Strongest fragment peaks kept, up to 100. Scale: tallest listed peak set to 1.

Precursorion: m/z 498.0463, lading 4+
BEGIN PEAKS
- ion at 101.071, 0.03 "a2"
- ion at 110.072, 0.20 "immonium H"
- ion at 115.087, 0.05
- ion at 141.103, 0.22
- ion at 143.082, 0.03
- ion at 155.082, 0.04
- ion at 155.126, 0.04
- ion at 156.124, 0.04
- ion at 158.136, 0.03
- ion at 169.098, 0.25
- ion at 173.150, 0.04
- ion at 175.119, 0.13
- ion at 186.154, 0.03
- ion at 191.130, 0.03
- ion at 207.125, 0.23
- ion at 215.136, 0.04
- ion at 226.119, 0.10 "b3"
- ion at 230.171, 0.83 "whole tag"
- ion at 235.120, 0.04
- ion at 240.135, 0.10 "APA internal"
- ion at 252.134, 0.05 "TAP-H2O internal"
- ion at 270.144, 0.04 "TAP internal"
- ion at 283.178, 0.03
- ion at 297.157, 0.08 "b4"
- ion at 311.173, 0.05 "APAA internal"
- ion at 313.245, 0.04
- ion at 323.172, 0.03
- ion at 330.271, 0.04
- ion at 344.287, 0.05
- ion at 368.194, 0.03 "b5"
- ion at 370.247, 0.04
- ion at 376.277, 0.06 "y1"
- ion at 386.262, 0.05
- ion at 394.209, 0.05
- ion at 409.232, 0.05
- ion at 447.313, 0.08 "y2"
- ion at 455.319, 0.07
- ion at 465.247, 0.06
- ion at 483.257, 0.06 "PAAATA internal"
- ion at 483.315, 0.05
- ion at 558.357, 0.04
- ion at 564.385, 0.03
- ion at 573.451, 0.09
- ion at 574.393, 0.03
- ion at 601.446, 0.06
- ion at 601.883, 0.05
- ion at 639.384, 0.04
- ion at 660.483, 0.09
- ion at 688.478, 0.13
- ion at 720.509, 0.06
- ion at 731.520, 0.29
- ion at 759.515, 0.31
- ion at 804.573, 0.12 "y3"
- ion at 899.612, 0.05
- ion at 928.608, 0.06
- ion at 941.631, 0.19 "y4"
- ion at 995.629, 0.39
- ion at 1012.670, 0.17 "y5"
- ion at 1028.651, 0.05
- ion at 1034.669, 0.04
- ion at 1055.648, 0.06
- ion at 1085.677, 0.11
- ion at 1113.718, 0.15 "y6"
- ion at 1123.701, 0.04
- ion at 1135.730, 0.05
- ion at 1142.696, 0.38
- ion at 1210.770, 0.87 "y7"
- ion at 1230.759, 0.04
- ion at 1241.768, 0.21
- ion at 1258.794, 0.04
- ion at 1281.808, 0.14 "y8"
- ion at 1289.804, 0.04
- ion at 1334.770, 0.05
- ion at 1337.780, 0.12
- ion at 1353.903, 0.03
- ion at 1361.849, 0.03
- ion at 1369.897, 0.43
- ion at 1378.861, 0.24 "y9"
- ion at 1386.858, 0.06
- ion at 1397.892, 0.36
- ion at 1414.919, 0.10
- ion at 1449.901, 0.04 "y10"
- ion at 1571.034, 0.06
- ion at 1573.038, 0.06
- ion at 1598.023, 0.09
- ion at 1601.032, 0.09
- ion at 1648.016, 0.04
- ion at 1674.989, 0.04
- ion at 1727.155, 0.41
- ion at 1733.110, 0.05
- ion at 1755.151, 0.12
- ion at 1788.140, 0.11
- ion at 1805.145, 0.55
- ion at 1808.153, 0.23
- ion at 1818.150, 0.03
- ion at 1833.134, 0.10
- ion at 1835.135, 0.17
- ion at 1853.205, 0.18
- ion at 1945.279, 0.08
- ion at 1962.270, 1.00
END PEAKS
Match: GAPAAATAPAPTAHK[TMT6plex]AK[TMT6plex]
How sure: almost certain
Monoisotopic mass: 1988.1573 Da
Error: -0.6 ppm
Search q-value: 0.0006
Species: Homo sapiens
Precursor neutral mass: 1988.156 Da

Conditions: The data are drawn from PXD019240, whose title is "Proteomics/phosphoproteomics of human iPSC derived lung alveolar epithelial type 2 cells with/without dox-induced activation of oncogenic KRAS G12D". Sample: Homo sapiens. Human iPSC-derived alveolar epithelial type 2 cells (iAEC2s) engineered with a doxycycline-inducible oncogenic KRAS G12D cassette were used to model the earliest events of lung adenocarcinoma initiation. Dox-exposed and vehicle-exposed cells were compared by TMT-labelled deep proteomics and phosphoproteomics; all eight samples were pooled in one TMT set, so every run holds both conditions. Conditions of this sample: strain: iPSC line with NKX2-1 GFP and SFTPC tdTomato reporters; material: iPSC-derived alveolar epithelial type 2 cells; genotype: doxycycline-inducible KRAS G12D in AAVS1; extract: whole proteome; tmt mix: doxycycline vs vehicle. Proteins were proteolysed with trypsin. Run on Q Exactive HF-X. Note that fragments of known charge are reported as if singly charged.